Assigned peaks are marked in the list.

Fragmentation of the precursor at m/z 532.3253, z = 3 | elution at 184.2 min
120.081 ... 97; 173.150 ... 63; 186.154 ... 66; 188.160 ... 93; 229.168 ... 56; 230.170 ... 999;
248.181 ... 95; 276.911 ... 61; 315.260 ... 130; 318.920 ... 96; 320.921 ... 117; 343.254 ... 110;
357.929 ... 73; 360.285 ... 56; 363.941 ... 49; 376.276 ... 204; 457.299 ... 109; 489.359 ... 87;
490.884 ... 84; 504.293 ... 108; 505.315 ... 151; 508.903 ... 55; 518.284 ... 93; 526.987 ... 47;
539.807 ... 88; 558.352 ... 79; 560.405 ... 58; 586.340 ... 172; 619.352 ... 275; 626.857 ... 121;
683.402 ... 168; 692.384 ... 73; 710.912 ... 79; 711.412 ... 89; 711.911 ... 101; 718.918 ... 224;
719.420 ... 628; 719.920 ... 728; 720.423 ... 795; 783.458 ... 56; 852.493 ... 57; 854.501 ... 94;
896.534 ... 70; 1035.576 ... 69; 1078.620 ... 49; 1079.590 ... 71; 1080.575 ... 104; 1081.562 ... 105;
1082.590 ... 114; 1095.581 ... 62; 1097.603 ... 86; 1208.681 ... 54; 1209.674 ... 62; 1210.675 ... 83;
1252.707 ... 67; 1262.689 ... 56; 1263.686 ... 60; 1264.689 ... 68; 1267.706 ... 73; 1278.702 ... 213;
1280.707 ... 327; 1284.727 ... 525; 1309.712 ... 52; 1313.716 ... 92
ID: no peptide assigned
Observed mass: 1593.954 Da

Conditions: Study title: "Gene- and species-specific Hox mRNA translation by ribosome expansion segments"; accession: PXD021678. The sample was sourced from Mus musculus. Conditions of this sample: strain: C3H/10T1/2; material: cell lysate; extract: 4xS1m aptamer RNA pulldown, RNase A eluate. The proteins underwent trypsin digestion. For these measurements the instrument was LTQ Orbitrap Elite and fragmentation was done by HCD.